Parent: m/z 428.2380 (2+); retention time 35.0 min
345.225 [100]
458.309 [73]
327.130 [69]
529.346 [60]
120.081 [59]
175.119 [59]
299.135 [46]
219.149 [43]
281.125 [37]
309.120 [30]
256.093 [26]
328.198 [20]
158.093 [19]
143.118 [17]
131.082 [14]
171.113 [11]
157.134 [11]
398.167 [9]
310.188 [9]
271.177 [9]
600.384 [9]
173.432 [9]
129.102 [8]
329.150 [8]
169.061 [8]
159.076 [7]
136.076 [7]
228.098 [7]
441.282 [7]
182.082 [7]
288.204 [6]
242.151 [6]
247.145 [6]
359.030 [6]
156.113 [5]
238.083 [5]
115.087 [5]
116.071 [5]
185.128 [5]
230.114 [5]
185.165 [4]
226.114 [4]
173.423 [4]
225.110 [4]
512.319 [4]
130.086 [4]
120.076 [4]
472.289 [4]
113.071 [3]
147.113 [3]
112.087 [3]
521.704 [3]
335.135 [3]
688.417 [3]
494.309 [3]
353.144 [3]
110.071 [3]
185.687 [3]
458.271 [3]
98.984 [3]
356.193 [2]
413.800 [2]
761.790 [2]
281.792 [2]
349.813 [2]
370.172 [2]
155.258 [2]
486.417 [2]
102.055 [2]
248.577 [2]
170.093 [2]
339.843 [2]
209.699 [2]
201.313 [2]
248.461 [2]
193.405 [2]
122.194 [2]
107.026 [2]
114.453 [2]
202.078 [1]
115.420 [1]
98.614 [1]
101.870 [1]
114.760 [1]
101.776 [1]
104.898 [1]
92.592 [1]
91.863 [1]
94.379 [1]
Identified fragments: 175.119 [y1 +R] | 288.204 [y2 +L] | 345.225 [y3 +G] | 458.309 [y4 +I] | 529.346 [y5 +A] | 600.384 [y6 +A] | 169.061 [b2 +(pyro)-QG] | 256.093 [b3 +S] | 327.130 [b4 +A] | 398.167 [b5 +A] | 158.093 [y1-NH3] | 271.177 [y2-NH3] | 328.198 [y3-NH3] | 441.282 [y4-NH3] | 512.319 [y5-NH3] | 238.083 [b3-H2O] | 309.120 [b4-H2O] | 228.098 [a3] | 299.135 [a4] | 370.172 [a5] | 131.082 [internal-SA-CO] | 143.118 [internal-IG-CO] | 157.134 [internal-AI-CO] | 159.076 [internal-SA] | 171.113 [internal-IG] | 185.128 [internal-AI] | 230.114 [internal-SAA] | 242.151 [internal-AIG] | 112.087 [immonium R-NH3]
ID: (pyro)-QGSAAIGLR
Estimated confidence: 0.99
Not ruled out: none
Modifications: cyclisation to pyroglutamate on the N-terminus
Formula: C36H62N12O12
Calculated mass: 854.4610 Da
Bonds covered: 7 of 8
Species: Beta vulgaris
Observed mass: 854.461 Da
Residues whose order the peaks leave open: Q1-G2

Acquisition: Proteolysis: trypsin. Instrument used: Orbitrap Fusion. Fragmentation used: HCD.